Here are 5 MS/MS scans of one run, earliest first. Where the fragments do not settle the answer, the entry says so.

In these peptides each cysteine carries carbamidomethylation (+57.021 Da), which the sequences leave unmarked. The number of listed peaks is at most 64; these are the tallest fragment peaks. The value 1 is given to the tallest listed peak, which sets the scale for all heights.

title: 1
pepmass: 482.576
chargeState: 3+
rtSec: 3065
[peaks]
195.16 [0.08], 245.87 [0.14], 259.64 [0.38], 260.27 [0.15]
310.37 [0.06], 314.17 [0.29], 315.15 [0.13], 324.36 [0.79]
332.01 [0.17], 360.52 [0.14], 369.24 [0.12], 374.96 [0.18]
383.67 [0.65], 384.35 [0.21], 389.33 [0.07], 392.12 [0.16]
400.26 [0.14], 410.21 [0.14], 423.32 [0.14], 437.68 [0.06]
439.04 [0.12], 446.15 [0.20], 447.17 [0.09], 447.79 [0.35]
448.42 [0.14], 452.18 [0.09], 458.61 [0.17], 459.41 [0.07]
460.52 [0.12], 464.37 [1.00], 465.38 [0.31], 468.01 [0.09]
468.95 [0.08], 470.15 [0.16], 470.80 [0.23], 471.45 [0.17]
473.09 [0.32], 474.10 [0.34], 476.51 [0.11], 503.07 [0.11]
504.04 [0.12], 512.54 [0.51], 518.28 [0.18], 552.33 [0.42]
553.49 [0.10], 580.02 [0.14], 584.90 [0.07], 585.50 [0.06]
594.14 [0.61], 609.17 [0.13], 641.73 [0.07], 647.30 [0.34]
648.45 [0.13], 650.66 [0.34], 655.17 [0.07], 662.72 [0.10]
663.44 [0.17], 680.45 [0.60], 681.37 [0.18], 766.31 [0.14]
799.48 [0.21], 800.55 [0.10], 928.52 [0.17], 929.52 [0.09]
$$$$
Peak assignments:
m/z 195.16: b2
m/z 259.64: b5^2
m/z 314.17: b3-H2O
m/z 324.36: b6^2
m/z 332.01: b3
m/z 389.33: b4
m/z 400.26: y6^2
m/z 518.28: b5
m/z 647.30: b6 or b11^2
m/z 655.17: y11^2
m/z 799.48: y6
m/z 800.55: y6+i
m/z 928.52: y7
m/z 929.52: y7+i
Peptide: HGHGEELQEYIK[Label:13C(6)] (confidence 90%)
Theoretical neutral mass: 1444.7042 Da
Intensity explained: 23%
Species: Saccharomyces cerevisiae
Observed mass: 1444.706 Da

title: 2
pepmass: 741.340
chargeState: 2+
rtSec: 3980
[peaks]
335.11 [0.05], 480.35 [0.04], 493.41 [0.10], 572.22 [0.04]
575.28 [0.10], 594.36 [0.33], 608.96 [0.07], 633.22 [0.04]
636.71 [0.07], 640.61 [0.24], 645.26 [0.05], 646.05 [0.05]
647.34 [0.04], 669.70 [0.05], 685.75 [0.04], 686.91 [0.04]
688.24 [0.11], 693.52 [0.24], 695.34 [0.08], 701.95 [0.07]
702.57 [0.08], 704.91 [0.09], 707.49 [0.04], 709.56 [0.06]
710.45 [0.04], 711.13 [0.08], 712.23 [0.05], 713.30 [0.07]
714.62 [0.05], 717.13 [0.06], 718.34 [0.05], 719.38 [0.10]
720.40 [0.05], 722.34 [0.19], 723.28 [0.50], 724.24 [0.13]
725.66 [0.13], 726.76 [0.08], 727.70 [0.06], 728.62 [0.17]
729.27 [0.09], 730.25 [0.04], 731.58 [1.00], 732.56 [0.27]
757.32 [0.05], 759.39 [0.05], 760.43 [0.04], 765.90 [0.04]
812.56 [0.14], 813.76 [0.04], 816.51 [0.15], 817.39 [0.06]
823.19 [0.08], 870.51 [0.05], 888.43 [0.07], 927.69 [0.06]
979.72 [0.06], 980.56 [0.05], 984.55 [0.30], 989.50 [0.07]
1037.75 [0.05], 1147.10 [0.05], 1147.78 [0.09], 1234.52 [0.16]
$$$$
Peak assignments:
m/z 335.11: b3
m/z 480.35: b4-H2O
m/z 812.56: y7
m/z 927.69: y8
m/z 984.55: y9
m/z 1147.78: y10
m/z 1234.52: y11
Peptide: CSSYGDLVTSQMK[Label:13C(6)] (confidence 65%)
Observed mass: 1480.665 Da

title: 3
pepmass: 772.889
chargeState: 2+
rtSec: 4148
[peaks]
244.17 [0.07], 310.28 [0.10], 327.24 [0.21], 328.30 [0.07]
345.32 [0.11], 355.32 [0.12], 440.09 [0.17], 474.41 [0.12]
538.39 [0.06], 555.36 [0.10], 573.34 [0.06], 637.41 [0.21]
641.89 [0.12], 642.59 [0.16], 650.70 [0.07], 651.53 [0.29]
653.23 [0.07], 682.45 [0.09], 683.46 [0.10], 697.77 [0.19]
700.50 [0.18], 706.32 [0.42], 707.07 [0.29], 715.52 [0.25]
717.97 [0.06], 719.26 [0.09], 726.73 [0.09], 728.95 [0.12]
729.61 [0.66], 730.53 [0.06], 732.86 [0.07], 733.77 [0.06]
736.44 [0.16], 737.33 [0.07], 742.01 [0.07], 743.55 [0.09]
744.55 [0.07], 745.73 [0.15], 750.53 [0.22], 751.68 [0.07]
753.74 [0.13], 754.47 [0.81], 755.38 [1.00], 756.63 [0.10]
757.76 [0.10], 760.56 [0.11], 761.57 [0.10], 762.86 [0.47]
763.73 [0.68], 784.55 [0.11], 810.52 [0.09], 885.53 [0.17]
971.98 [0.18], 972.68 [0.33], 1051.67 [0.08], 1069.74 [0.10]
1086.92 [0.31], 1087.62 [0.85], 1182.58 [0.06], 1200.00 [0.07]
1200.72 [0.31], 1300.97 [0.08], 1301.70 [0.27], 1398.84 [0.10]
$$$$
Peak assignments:
m/z 244.17: b2
m/z 327.24: b3-H2O
m/z 345.32: b3
m/z 474.41: y4
m/z 555.36: b5-H2O
m/z 573.34: b5
m/z 637.41: y5
m/z 642.59: y11-H2O^2
m/z 651.53: y11^2
m/z 715.52: y12^2
m/z 763.73: precursor-H2O^2
m/z 784.55: y6
m/z 885.53: y7
m/z 972.68: y8
m/z 1087.62: y9
m/z 1182.58: y10-H2O
m/z 1200.72: y10
m/z 1301.70: y11
Peptide: DQTIDSTFYLAHK[Label:13C(6)] (confidence 99%)
Theoretical neutral mass: 1543.7614 Da
Intensity explained: 35%
Species: Saccharomyces cerevisiae
Observed mass: 1543.763 Da

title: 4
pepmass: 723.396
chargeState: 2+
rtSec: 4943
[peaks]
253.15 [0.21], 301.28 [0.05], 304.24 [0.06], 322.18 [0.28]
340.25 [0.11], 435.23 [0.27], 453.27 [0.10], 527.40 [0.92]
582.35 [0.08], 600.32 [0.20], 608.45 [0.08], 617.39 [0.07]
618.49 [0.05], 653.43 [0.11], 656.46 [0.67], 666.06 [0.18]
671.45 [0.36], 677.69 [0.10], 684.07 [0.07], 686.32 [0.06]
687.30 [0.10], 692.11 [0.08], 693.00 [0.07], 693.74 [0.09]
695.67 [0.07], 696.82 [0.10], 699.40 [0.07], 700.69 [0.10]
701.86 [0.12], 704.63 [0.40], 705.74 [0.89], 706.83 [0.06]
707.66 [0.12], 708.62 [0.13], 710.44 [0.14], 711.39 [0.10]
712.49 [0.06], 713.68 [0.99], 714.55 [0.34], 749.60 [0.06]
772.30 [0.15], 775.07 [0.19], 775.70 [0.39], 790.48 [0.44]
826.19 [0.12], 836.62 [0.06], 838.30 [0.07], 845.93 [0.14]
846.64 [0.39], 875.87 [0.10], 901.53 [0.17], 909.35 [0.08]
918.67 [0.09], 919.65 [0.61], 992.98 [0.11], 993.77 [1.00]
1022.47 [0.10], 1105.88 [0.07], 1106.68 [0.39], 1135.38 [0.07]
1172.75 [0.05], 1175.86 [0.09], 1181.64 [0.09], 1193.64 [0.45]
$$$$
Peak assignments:
m/z 253.15: b2
m/z 322.18: b3-H2O
m/z 340.25: b3
m/z 435.23: b4-H2O
m/z 453.27: b4
m/z 582.35: b5-H2O
m/z 600.32: b5
m/z 653.43: b6-H2O
m/z 666.06: y12^2
m/z 671.45: b6
m/z 775.70: y7
m/z 846.64: y8
m/z 993.77: y9
m/z 1106.68: y10
m/z 1193.64: y11
Peptide: DHSIFALEPGVVR[Label:13C(6)] (confidence 99%)
Theoretical neutral mass: 1444.7770 Da
Intensity explained: 33%
Species: Saccharomyces cerevisiae
Observed mass: 1444.777 Da

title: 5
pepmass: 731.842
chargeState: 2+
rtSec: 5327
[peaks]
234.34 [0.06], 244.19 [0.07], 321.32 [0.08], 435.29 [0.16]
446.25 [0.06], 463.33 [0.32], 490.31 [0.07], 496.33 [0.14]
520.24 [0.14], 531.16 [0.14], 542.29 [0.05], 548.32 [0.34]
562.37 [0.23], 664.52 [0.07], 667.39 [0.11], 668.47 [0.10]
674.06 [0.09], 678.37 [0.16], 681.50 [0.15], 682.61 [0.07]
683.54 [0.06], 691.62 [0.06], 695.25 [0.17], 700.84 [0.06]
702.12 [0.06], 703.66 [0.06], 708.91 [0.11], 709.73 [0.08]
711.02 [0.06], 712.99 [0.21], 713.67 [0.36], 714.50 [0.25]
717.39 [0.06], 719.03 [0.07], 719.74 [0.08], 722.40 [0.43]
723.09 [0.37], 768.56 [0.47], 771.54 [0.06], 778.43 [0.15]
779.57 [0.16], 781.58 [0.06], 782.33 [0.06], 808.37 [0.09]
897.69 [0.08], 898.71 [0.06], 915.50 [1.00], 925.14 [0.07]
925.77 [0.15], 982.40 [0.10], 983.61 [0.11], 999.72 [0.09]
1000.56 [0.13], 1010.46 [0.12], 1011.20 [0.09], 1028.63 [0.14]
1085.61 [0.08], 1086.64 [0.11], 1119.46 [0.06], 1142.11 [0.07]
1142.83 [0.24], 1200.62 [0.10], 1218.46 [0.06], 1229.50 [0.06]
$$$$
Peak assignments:
m/z 321.32: b2
m/z 435.29: b3
m/z 520.24: a4
m/z 531.16: b4-NH3
m/z 548.32: b4
m/z 664.52: y6-NH3
m/z 667.39: a5
m/z 678.37: b5-NH3
m/z 681.50: y6
m/z 682.61: y6+i
m/z 695.25: b5
m/z 722.40: precursor-H2O^2
m/z 768.56: y7
m/z 782.33: b6
m/z 897.69: y8-H2O
m/z 915.50: y8
m/z 1028.63: y9
m/z 1142.83: y10
Peptide: CCNIFSLVNDSK[Label:13C(6)] (confidence 80%)
Observed mass: 1461.669 Da

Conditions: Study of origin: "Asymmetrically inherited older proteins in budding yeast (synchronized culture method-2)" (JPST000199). Biological source: Saccharomyces cerevisiae. The proteins underwent trypsin digestion. The peptides were measured on LTQ Orbitrap. The fragment scans are low resolution (about ±0.5 m/z).